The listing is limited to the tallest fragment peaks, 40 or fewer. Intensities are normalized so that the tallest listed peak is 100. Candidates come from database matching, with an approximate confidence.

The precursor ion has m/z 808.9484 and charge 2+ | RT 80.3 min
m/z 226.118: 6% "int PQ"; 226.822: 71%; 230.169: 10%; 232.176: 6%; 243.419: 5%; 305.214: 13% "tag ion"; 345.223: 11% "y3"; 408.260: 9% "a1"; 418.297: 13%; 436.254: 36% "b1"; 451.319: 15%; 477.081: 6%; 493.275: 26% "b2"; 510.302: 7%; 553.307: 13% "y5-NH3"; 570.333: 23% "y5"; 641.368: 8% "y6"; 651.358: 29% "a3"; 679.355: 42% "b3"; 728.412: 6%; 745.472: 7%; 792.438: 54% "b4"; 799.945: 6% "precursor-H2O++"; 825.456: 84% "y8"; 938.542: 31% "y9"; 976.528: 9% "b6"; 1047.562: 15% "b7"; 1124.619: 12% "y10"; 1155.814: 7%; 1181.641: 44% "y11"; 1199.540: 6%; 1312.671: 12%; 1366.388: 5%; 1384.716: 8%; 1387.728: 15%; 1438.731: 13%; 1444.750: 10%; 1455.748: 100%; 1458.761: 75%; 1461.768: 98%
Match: [TMTpro]-MGWLPSAPQLGR, probability 99%
Theoretical neutral mass: 1615.8829 Da
Explained intensity: 49%
Cleavages seen: 7 of 11
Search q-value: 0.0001
Residues the ladder does not order: P5-S6, P8-Q9, L10-R12

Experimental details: Protease for the digest: trypsin. The measurements were made on Orbitrap Fusion Lumos.